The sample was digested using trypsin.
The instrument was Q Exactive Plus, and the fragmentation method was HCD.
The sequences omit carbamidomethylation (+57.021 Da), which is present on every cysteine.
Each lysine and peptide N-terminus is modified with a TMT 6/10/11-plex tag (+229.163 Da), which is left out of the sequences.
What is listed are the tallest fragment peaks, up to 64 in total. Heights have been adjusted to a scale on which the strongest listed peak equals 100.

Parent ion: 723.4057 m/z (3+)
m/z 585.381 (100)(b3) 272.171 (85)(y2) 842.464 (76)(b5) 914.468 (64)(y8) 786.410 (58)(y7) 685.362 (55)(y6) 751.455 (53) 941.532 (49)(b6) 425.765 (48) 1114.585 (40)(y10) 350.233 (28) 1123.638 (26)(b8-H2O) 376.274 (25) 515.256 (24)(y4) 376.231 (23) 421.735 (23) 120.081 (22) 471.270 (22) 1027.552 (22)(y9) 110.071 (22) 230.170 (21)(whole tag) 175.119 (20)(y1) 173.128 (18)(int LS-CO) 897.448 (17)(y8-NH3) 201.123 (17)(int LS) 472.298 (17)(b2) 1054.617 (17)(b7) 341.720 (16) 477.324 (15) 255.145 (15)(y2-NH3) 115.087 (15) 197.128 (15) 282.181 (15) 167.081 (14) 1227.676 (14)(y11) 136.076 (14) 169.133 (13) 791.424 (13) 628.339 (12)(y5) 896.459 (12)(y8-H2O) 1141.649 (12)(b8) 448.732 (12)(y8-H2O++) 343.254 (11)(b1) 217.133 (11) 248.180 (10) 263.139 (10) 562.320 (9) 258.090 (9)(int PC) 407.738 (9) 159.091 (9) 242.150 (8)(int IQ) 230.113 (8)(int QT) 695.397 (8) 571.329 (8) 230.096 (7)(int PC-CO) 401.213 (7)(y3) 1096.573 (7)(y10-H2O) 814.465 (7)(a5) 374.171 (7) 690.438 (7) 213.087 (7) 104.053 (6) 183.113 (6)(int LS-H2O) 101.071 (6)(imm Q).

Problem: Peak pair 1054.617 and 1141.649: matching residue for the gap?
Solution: The residue matching the gap of 87.032 is serine (S), residue mass 87.032.

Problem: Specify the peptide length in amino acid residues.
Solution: 17 amino acid residues.

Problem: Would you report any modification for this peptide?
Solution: No modification to report.

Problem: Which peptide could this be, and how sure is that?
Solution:
#1 IELPCVLSIQTGINEPR (prob. 99%)